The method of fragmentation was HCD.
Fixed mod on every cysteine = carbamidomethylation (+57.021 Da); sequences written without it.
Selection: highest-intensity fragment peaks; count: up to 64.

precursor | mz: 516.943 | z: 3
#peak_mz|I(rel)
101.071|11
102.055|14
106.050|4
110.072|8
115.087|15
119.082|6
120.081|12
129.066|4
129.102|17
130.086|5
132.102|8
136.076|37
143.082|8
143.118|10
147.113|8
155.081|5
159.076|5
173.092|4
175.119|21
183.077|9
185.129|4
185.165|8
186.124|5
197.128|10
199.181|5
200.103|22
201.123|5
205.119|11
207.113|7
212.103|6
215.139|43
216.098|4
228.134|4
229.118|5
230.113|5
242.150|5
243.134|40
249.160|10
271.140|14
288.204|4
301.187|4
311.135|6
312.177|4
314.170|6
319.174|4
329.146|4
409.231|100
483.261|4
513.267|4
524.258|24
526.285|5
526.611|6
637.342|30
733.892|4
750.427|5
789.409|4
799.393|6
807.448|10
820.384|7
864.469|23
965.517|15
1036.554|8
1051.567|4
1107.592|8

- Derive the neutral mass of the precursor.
  1547.807 Da, the result of (m/z minus 1.00728) times 3.

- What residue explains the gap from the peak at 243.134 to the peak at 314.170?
  Spacing 71.036 -> alanine (A), residue mass 71.037.

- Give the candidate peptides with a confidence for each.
  LEAQAATGGIIDPHR
Match confidence: near certain
Next best: none in contention

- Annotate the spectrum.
  101.071 (Imm-Q) | 102.055 (Imm-E) | 110.072 (Imm-H) | 115.087 (int(AA-CO)) | 143.082 (int(AA)) | 155.081 (int(AT-H2O)) | 159.076 (int(TG)) | 173.092 (int(AT)) | 175.119 (y1+) | 200.103 (int(AQ)) | 201.123 (int(ID-CO)) | 205.119 (y3++) | 212.103 (int(ATG-H2O)) | 215.139 (a2+) | 216.098 (int(TGG)) | 228.134 (int(GGI)) | 229.118 (int(ID)) | 230.113 (int(ATG)) | 243.134 (b2+) | 271.140 (int(AQA)) | 311.135 (int(EAQ-H2O)) | 312.177 (y2+) | 314.170 (b3+) | 319.174 (y5++) | 329.146 (int(EAQ)) | 409.231 (y3+) | 483.261 (y9++) | 513.267 (b5+) | 524.258 (y4+) | 637.342 (y5+) | 750.427 (y6+) | 799.393 (b9+) | 807.448 (y7+) | 864.469 (y8+) | 965.517 (y9+) | 1036.554 (y10+) | 1107.592 (y11+)

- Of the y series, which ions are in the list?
  y1, y2, y3, y4, y5, y6, y7, y8, y9, y10 and y11.